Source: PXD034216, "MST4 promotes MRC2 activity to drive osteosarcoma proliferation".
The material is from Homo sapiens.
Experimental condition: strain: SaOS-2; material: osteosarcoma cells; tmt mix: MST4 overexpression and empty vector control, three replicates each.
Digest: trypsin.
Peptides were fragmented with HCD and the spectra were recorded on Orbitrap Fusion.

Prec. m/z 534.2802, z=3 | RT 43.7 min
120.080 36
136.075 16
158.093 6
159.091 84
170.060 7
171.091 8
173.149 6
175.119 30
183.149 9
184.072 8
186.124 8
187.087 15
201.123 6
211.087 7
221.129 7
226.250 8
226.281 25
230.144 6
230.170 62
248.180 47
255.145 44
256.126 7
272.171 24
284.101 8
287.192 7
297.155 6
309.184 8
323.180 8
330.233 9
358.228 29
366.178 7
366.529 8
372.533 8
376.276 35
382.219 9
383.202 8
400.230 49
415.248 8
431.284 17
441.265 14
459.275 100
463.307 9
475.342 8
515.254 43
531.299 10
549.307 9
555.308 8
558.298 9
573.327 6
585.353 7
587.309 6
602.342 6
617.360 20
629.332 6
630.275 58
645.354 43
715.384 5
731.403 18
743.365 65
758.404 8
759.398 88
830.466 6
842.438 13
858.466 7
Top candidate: [+229.1629]-GATWNVLDDQPR
Est. probability: 99%
Other candidates: none in contention
Elemental formula: C67[13C]4H110N19[15N]O22; Calculated mass: 1599.8208 Da; Explained intensity: 63%; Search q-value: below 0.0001; Protein: Centrosomal protein of 131 kDa (CEP131, Q9UPN4); Observed mass: 1599.819 Da
What each peak is:
ion	m/z
y1-NH3	158.093
immonium W	159.091
y1	175.119
intact tag	230.170
y2-NH3	255.145
y2	272.171
b1	287.192
a2	330.233
b2	358.228
y3-H2O	382.219
y3-NH3	383.202
y3	400.230
a3	431.284
b3-H2O	441.265
b3	459.275
y4	515.254
a4	617.360
b4	645.354
a5	731.403
y6	743.365
b5	759.398
a6	830.466
y7	842.438
b6	858.466